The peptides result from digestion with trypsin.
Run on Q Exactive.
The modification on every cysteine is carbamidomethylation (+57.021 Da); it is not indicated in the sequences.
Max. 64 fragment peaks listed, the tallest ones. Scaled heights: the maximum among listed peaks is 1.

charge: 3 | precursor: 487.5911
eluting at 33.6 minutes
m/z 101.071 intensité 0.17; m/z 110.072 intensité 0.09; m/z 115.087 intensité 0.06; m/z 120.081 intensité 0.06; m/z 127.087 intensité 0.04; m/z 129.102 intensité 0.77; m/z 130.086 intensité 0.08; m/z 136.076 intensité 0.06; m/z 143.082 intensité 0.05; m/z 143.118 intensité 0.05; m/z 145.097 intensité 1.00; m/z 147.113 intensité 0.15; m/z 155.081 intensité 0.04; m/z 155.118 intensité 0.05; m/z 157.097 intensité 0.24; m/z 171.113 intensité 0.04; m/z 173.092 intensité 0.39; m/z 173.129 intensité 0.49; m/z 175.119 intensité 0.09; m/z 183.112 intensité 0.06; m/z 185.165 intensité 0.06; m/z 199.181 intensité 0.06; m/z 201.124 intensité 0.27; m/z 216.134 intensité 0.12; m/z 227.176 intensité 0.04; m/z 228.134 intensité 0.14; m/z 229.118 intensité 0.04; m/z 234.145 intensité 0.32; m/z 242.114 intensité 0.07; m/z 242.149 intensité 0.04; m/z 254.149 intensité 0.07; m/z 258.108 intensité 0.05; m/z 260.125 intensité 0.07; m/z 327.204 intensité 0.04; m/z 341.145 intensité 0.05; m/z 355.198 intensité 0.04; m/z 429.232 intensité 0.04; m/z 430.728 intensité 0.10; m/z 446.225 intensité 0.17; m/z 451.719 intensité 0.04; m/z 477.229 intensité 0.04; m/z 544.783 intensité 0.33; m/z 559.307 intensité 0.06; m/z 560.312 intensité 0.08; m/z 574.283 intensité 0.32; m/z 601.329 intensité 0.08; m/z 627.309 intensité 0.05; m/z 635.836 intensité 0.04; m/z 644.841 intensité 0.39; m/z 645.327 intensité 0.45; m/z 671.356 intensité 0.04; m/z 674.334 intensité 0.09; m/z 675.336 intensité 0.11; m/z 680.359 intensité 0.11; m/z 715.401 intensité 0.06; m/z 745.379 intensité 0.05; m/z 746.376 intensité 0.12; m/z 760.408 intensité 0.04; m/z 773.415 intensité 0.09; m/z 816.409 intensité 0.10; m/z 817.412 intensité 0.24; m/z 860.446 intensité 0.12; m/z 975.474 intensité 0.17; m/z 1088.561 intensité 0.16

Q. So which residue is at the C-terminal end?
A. Lysine (K)

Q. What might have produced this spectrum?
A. TASILDSKAPNESK (0.99)

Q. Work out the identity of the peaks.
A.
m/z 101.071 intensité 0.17 ?; m/z 110.072 intensité 0.09 ?; m/z 115.087 intensité 0.06 ?; m/z 120.081 intensité 0.06 ?; m/z 127.087 intensité 0.04 ?; m/z 129.102 intensité 0.77 y1-H2O; m/z 130.086 intensité 0.08 y1-NH3; m/z 136.076 intensité 0.06 ?; m/z 143.082 intensité 0.05 ?; m/z 143.118 intensité 0.05 ?; m/z 145.097 intensité 1.00 a2; m/z 147.113 intensité 0.15 y1; m/z 155.081 intensité 0.04 b2-H2O; m/z 155.118 intensité 0.05 ?; m/z 157.097 intensité 0.24 ?; m/z 171.113 intensité 0.04 ?; m/z 173.092 intensité 0.39 b2; m/z 173.129 intensité 0.49 internal SI-CO; m/z 175.119 intensité 0.09 ?; m/z 183.112 intensité 0.06 internal SI-H2O; m/z 185.165 intensité 0.06 ?; m/z 199.181 intensité 0.06 internal IL-CO; m/z 201.124 intensité 0.27 internal SI; m/z 216.134 intensité 0.12 y2-H2O; m/z 227.176 intensité 0.04 internal IL; m/z 228.134 intensité 0.14 ?; m/z 229.118 intensité 0.04 internal LD; m/z 234.145 intensité 0.32 y2; m/z 242.114 intensité 0.07 b3-H2O; m/z 242.149 intensité 0.04 ?; m/z 254.149 intensité 0.07 ?; m/z 258.108 intensité 0.05 ?; m/z 260.125 intensité 0.07 b3; m/z 327.204 intensité 0.04 ?; m/z 341.145 intensité 0.05 internal PNE; m/z 355.198 intensité 0.04 b4-H2O; m/z 429.232 intensité 0.04 internal SILD; m/z 430.728 intensité 0.10 y8^2; m/z 446.225 intensité 0.17 ?; m/z 451.719 intensité 0.04 ?; m/z 477.229 intensité 0.04 y4; m/z 544.783 intensité 0.33 y10^2; m/z 559.307 intensité 0.06 ?; m/z 560.312 intensité 0.08 ?; m/z 574.283 intensité 0.32 y5; m/z 601.329 intensité 0.08 ?; m/z 627.309 intensité 0.05 y6-H2O; m/z 635.836 intensité 0.04 y12-H2O^2; m/z 644.841 intensité 0.39 y12^2; m/z 645.327 intensité 0.45 ?; m/z 671.356 intensité 0.04 y13-H2O^2; m/z 674.334 intensité 0.09 ?; m/z 675.336 intensité 0.11 ?; m/z 680.359 intensité 0.11 y13^2; m/z 715.401 intensité 0.06 ?; m/z 745.379 intensité 0.05 ?; m/z 746.376 intensité 0.12 ?; m/z 760.408 intensité 0.04 ?; m/z 773.415 intensité 0.09 y7; m/z 816.409 intensité 0.10 ?; m/z 817.412 intensité 0.24 ?; m/z 860.446 intensité 0.12 y8; m/z 975.474 intensité 0.17 y9; m/z 1088.561 intensité 0.16 y10

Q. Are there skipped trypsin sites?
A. The chain stayed uncut after K8, which makes 1.

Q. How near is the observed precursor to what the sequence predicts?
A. Theoretical m/z = 487.5912, thus error = -0.3 ppm.

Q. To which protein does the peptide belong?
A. Uncharacterized protein (EHO51_06945, A0A3G8M5W6, Methylocystis rosea), residues 104 to 117.

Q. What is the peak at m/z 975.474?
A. Ion: y9. m/z: 975.474. Corresponds to the last 9 residues (DSKAPNESK), charge 1+.